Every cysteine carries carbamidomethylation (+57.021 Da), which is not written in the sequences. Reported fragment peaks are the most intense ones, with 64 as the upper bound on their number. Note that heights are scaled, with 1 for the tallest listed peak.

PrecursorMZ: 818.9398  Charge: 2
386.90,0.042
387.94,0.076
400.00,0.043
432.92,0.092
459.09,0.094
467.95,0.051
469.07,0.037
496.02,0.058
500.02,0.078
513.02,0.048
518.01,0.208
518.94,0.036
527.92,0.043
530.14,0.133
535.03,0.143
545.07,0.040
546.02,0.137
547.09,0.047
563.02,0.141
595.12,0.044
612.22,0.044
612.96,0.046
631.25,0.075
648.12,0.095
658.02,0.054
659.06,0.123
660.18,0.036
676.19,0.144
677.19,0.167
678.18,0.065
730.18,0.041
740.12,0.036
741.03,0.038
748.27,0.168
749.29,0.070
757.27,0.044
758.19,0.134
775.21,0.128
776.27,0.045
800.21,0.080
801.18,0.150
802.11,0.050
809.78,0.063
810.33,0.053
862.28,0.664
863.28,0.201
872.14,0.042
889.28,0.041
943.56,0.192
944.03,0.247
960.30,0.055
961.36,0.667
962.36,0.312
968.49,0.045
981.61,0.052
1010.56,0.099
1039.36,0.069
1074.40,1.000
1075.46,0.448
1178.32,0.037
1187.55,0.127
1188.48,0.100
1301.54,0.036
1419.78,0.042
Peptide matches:
#1 YN(deam)GNILVNAFAAGIAK - fairly confident, 95%
Formula: C75H117N19O22
Cleavages seen: 10 of 15
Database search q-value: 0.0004
Residues the ladder does not order: Y1-G3, G13-K16
Peak labels:
386.90,0.042 (?)
387.94,0.076 (y4)
400.00,0.043 (?)
432.92,0.092 (b4-NH3)
459.09,0.094 (y5)
467.95,0.051 (?)
469.07,0.037 (?)
496.02,0.058 (?)
500.02,0.078 (?)
513.02,0.048 (?)
518.01,0.208 (?)
518.94,0.036 (?)
527.92,0.043 (?)
530.14,0.133 (y6)
535.03,0.143 (a5)
545.07,0.040 (b5-H2O)
546.02,0.137 (b5-NH3)
547.09,0.047 (b5-NH3+i)
563.02,0.141 (b5)
595.12,0.044 (?)
612.22,0.044 (?)
612.96,0.046 (?)
631.25,0.075 (?)
648.12,0.095 (a6)
658.02,0.054 (?)
659.06,0.123 (b6-NH3)
660.18,0.036 (?)
676.19,0.144 (b6)
677.19,0.167 (y7)
678.18,0.065 (y7+i)
730.18,0.041 (?)
740.12,0.036 (?)
741.03,0.038 (?)
748.27,0.168 (y8)
749.29,0.070 (y8+i)
757.27,0.044 (b7-H2O)
758.19,0.134 (b7-NH3)
775.21,0.128 (b7)
776.27,0.045 (b7+i)
800.21,0.080 (?)
801.18,0.150 (?)
802.11,0.050 (?)
809.78,0.063 (p-H2O(2+))
810.33,0.053 (?)
862.28,0.664 (y9)
863.28,0.201 (y9+i)
872.14,0.042 (?)
889.28,0.041 (b8)
943.56,0.192 (?)
944.03,0.247 (?)
960.30,0.055 (b9)
961.36,0.667 (y10)
962.36,0.312 (y10+i)
968.49,0.045 (?)
981.61,0.052 (?)
1010.56,0.099 (?)
1039.36,0.069 (?)
1074.40,1.000 (y11)
1075.46,0.448 (y11+i)
1178.32,0.037 (b11)
1187.55,0.127 (y12)
1188.48,0.100 (y12+i)
1301.54,0.036 (y13)
1419.78,0.042 (?)

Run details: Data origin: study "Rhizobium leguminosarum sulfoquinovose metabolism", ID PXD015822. Source species: Rhizobium cf. leguminosarum. Sample conditions: material: whole cell lysate; treatment: sulfoquinovose. Digestion protease: trypsin. Tandem mass spectra were obtained on LTQ Orbitrap Elite by means of CID fragmentation. Fragment tolerance: 0.5 m/z.